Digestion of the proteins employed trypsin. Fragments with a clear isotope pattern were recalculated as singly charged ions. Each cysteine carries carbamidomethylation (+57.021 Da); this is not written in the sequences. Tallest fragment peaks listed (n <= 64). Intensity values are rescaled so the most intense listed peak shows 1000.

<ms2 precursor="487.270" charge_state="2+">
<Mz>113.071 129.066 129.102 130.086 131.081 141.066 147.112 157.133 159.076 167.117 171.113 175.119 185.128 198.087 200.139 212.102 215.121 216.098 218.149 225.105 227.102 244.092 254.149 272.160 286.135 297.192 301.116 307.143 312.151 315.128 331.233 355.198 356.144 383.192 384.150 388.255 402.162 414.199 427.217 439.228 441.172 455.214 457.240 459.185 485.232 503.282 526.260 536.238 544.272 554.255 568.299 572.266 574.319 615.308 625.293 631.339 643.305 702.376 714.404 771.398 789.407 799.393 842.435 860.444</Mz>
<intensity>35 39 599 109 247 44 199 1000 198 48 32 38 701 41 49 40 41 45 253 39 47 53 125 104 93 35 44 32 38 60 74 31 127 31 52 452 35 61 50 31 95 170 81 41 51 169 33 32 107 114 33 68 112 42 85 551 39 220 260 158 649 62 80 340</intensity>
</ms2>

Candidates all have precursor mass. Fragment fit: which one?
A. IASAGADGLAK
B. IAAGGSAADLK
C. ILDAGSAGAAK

IASAGADGLAK (A).

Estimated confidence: near certain
Peak assignments: internal AG 129.07 | y1-H2O 129.10 | y1-NH3 130.09 | internal AS-CO 131.08 | internal AS-H2O 141.07 | y1 147.11 | a2 157.13 | internal AS 159.08 | b2-H2O 167.12 | internal GL 171.11 | b2 185.13 | internal SAG-H2O 198.09 | y2-H2O 200.14 | internal SAG 216.10 | y2 218.15 | internal GAD 244.09 | b3-H2O 254.15 | b3 272.16 | internal GADG 301.12 | internal AGAD 315.13 | y3 331.23 | y4 388.26 | y5 503.28 | y6 574.32 | a8 615.31 | b8-H2O 625.29 | y7 631.34 | b8 643.31 | y8 702.38 | y9-H2O 771.40 | y9 789.41 | y10-H2O 842.44 | y10 860.44